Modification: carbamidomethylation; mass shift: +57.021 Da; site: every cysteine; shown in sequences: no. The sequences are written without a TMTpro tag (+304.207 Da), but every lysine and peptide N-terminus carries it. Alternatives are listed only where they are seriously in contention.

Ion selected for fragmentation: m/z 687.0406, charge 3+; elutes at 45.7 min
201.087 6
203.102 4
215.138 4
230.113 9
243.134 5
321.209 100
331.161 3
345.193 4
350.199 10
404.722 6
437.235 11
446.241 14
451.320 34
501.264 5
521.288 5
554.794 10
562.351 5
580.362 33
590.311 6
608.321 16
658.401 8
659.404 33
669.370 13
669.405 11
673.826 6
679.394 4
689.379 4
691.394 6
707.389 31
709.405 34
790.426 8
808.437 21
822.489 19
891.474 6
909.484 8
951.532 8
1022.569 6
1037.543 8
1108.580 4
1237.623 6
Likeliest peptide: SESVTTQAELEEK
Confidence: 0.99
Also possible: none found
Modifications: only the fixed ones; Formula: C75[13C]14H149N17[15N]4O33; Precursor mass error: +1.1 ppm; Intensity explained: 57%; Cleavages seen: 11 of 12; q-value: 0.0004; Protein: Magnesium transporter NIPA1 (Nipa1, Q8BHK1); Position in protein: 137-149; Taxon: Mus musculus; Observed mass: 2058.100 Da; Order taken from the database: S1-E2
Fragment annotation: 709.405 [y3] | 451.320 [y1] | 580.362 [y2] | 707.389 [b4] | 808.437 [b5] | 822.489 [y4] | 608.321 [b3] | 230.113 [internal TQ] | 909.484 [b6] | 951.532 [y5] | 790.426 [b5-H2O] | 1037.543 [b7] | 1237.623 [b9] | 691.394 [y3-H2O] | 891.474 [b6-H2O] | 590.311 [b3-H2O] | 1022.569 [y6] | 201.087 [internal AE] | 243.134 [internal EL] | 562.351 [y2-H2O] | 521.288 [b2] | 689.379 [b4-H2O] | 1108.580 [b8] | 679.394 [a4] | 215.138 [internal EL-CO] | 203.102 [internal TT] | 331.161 [internal TTQ]

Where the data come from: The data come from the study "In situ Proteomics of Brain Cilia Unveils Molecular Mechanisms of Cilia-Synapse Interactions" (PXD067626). Sample organism: Mus musculus. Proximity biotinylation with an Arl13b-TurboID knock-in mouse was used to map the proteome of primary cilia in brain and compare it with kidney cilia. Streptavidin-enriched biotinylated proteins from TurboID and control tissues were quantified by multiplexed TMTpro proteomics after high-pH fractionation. The sample: extract: streptavidin-enriched biotinylated proteins; fraction: fraction 1. Proteins were digested with trypsin. Fragmentation type: HCD.